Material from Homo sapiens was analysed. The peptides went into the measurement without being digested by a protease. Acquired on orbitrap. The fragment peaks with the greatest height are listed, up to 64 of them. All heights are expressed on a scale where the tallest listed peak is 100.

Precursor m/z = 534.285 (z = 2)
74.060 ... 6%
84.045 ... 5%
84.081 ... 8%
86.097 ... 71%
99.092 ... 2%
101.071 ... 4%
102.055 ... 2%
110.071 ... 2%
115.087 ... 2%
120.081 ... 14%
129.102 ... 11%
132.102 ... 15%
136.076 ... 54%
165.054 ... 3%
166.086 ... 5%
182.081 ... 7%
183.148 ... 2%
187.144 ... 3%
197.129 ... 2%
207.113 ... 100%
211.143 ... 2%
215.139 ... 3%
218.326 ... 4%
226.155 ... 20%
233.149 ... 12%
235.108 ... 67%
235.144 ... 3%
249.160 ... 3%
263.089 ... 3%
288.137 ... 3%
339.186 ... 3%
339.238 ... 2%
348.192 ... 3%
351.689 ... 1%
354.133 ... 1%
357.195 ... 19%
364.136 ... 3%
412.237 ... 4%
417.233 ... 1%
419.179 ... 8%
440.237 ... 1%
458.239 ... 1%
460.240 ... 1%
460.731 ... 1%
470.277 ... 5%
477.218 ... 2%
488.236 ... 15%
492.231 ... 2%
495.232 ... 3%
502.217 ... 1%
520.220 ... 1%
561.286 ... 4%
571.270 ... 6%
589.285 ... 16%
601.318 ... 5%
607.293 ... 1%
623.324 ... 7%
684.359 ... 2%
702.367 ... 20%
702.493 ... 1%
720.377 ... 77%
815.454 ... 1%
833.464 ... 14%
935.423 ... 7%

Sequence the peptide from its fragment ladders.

Precursor m/z 534.285 at 2+ works out to 1066.555 Da neutral mass.

y series, read from the C-terminus, starting from water plus a proton (19.018):
y1 132.102: +113.084 = L/I
y2 233.149: +101.047 = T
y4 495.232: +262.083 = possibly D + F, or M + M
y5 623.324: +128.092 = K
y6 720.377: +97.053 = P
y7 833.464: +113.087 = L/I
Final y -> MH+: 234.10 = possibly A + Y, or F + S, or H + P

b series, N-terminal end first, starting from the mass of a proton (1.007):
b2 235.108: +234.101 = possibly A + Y, or F + S, or H + P
b3 348.192: +113.084 = L/I

Result: [234.101 Da]LPK[262.083 Da]TL, incomplete where a mass is shown. L stands for leucine or isoleucine, which have the same mass.

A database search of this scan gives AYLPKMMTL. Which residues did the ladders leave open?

AY weighs 234.100, for the gap of 234.101.
MM weighs 262.081, for the gap of 262.083.
The whole peptide comes to 1066.556 Da, against 1066.555 measured.

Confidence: 99%
Fragment assignments: 132.10 [y1], 233.15 [y2], 495.23 [y4], 623.32 [y5], 720.38 [y6], 833.46 [y7], 417.23 [y7^2+], 235.11 [b2], 348.19 [b3], 215.14 [y2-18], 477.22 [y4-18], 702.37 [y6-18], 351.69 [y6-18^2+], 815.45 [y7-18], 207.11 [a2], 183.15 [internal-LP-28], 211.14 [internal-LP], 226.16 [internal-PK], 263.09 [internal-MM], 339.24 [internal-LPK], 357.20 [internal-PKM], 364.14 [internal-MMT], 470.28 [internal-LPKM], 488.24 [internal-PKMM], 492.23 [internal-KMMT], 589.29 [internal-PKMMT], 74.06 [Imm-T], 84.08 [Imm-K-17], 86.10 [Imm-L/I], 136.08 [Imm-Y]